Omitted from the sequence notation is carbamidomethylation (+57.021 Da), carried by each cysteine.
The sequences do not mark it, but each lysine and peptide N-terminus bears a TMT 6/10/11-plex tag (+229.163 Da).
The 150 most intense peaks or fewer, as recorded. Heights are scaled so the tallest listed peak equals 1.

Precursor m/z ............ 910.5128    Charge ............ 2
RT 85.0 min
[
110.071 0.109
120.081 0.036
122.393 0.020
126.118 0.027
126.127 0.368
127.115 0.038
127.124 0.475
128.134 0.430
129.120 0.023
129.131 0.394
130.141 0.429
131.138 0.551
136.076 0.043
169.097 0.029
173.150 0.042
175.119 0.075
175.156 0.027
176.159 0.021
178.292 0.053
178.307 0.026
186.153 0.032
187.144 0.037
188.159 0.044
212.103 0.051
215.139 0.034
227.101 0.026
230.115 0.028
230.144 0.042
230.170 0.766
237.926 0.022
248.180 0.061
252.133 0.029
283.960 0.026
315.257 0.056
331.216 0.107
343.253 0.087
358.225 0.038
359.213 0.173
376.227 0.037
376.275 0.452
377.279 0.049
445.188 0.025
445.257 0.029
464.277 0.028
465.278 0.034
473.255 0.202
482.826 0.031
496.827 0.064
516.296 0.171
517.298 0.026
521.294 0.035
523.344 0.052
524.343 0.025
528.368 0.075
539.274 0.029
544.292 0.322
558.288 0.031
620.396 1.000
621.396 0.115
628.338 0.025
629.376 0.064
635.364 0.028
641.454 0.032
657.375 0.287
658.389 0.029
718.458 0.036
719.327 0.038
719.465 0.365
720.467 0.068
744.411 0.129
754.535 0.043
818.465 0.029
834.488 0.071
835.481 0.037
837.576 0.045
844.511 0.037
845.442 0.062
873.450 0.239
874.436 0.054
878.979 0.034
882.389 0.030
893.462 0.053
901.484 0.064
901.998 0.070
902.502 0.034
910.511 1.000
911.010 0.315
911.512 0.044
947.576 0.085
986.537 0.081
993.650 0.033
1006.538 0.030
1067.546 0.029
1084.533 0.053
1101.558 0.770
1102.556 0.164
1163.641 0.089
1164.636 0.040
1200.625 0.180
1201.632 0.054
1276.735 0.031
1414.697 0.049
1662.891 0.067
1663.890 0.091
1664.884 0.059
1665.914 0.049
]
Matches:
* ENALSELDVPFK (99%)
Calculated monoisotopic mass: 1819.0133 Da; Explained intensity: 80%; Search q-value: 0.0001; Precursor neutral mass: 1819.011 Da; Residues whose order the peaks leave open: none
What each peak is: immonium F = 120.081, tag reporter = 126.118, tag reporter = 126.127, tag reporter = 127.124, tag reporter = 128.134, tag reporter = 129.131, tag reporter = 130.141, tag reporter = 131.138, cleaved tag = 230.170, a1 = 331.216, b1 = 359.213, y1 = 376.275, y1 isotope = 377.279, a2 = 445.257, b2 = 473.255, a3 = 516.296, a3 isotope = 517.298, y2 = 523.344, y2 isotope = 524.343, b3 = 544.292, y3 = 620.396, y3 isotope = 621.396, b4 = 657.375, y4 = 719.465, y4 isotope = 720.467, b5 = 744.411, y5 = 834.488, b6 = 873.450, prec-NH3++ = 901.998, prec-NH3++ isotope = 902.502, prec++ = 910.511, prec++ isotope = 911.010, prec++ 2nd isotope = 911.512, y6 = 947.576, b7 = 986.537, b8-NH3 = 1084.533, b8 = 1101.558, b8 isotope = 1102.556, y8 = 1163.641, y8 isotope = 1164.636, b9 = 1200.625, b9 isotope = 1201.632, y9 = 1276.735

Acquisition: The study's record names Homo sapiens and Mus musculus. Recorded for this sample: method: TMT isobaric labelling, high pH reversed-phase fractionation, nanoLC-MS/MS DDA; fraction: fraction 11. The peptides come from proteins digested with trypsin. Fragmentation by HCD.